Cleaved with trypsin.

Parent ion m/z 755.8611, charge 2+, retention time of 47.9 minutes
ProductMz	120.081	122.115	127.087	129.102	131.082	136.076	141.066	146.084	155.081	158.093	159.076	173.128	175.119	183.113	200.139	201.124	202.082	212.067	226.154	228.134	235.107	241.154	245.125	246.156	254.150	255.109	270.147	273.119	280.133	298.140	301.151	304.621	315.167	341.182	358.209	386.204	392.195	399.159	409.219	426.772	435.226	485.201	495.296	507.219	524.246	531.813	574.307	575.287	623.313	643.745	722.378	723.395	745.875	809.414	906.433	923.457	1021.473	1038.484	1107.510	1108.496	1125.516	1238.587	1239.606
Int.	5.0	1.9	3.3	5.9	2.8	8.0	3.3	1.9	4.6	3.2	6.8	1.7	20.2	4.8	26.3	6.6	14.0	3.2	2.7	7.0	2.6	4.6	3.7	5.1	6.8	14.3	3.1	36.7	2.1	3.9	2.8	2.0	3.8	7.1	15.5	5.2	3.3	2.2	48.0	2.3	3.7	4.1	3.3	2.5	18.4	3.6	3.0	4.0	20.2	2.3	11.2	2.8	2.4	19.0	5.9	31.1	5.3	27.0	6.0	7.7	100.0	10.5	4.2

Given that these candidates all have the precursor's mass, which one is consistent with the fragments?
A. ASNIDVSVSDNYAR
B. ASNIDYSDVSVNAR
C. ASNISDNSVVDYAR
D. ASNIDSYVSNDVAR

Option C. Totals of matched b and y ions: 8 for A, 7 for B, 13 for C and 8 for D.

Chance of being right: 99%
Matched peaks: a2 at 131.082 | imm Y at 136.076 | b2-18 at 141.066 | y1-17 at 158.093 | b2 at 159.076 | IS-28 internal at 173.128 | y1 at 175.119 | IS-18 internal at 183.113 | NI-28 internal at 200.139 | IS internal at 201.124 | SN internal at 202.082 | NI internal at 228.134 | YA internal at 235.107 | a3 at 245.125 | y2 at 246.156 | b3-18 at 255.109 | b3 at 273.119 | NSV internal at 301.151 | SNI internal at 315.167 | a4 at 358.209 | b4 at 386.204 | y3-17 at 392.195 | y3 at 409.219 | y4-17 at 507.219 | y4 at 524.246 | y5 at 623.313 | y6 at 722.378 | y7 at 809.414 | y8-17 at 906.433 | y8 at 923.457 | y9 at 1038.484 | y10-18 at 1107.510 | y10-17 at 1108.496 | y10 at 1125.516